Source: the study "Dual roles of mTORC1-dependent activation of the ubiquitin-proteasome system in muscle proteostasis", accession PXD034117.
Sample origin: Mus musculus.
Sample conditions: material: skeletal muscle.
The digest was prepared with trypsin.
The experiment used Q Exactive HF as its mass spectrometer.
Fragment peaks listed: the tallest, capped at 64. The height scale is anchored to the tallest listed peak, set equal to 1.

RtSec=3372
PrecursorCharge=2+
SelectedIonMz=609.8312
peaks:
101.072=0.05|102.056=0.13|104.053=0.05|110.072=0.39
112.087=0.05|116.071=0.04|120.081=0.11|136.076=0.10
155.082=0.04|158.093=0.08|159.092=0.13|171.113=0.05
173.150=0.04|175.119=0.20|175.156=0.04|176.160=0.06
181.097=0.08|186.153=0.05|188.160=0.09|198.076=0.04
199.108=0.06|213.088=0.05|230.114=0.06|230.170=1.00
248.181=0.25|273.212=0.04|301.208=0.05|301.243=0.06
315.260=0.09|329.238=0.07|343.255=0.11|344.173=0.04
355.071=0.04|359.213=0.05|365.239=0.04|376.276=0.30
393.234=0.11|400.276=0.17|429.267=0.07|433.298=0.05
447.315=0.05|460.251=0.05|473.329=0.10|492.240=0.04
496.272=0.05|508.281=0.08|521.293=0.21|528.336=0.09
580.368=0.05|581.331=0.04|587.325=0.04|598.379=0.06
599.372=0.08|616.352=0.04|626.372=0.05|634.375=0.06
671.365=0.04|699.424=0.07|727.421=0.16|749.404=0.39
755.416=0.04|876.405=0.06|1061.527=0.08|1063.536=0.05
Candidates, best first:
  [TMT6plex]-LGPTEMWR (0.98)
PTMs: a TMT 6/10/11-plex tag on the N-terminus
Chemical formula: C52[13C]4H88N13[15N]O14S
Calculated monoisotopic mass: 1217.6430 Da
Explained intensity: 38%
Stretches of unproven order: P3-T4, M6-W7
Identified fragments: 230.170 is tag ion, 175.119 is y1, 400.276 is b2, 727.421 is b5, 159.092 is W immonium, 102.056 is E immonium, 343.255 is b1, 315.260 is a1, 158.093 is y1-NH3, 699.424 is a5, 598.379 is b4, 876.405 is y7, 580.368 is b4-H2O, 112.087 is R-NH3 immonium, 104.053 is M immonium, 492.240 is y3, 344.173 is y2-NH3